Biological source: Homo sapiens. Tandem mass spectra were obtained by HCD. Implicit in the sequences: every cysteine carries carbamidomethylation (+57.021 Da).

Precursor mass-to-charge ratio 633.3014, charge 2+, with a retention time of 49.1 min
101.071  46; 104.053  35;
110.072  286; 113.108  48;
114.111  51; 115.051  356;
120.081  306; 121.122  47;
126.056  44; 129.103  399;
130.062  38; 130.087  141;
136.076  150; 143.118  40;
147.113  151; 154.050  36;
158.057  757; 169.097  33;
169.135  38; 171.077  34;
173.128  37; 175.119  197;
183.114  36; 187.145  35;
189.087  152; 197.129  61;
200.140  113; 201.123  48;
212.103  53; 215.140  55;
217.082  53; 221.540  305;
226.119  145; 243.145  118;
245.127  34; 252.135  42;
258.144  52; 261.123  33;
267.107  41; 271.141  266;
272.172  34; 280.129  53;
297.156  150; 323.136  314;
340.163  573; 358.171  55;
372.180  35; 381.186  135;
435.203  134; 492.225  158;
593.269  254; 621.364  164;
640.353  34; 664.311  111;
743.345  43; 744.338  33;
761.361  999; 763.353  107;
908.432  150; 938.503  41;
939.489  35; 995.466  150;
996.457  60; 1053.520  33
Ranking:
#1 (+43.01)-NISFPATGCQK (prob. 0.99)
Modifications: carbamylation on the N-terminus; Explained intensity: 60%; Organism: Homo sapiens; Observed mass: 1264.588 Da
Peak labels: 101.07 = immonium Q; 120.08 = immonium F; 129.10 = y1-H2O; 130.06 = a1; 130.09 = y1-NH3; 147.11 = y1; 158.06 = b1; 169.10 = int(PA); 173.13 = int(IS-CO); 183.11 = int(IS-H2O); 201.12 = int(IS); 243.15 = a2; 245.13 = int(FP); 258.14 = y2-NH3; 271.14 = b2; 340.16 = b3-H2O; 358.17 = b3; 372.18 = y7-H2O++; 381.19 = y7++; 435.20 = y3; 492.23 = y4; 593.27 = y5; 664.31 = y6; 743.35 = y7-H2O; 744.34 = y7-NH3; 761.36 = y7; 908.43 = y8; 995.47 = y9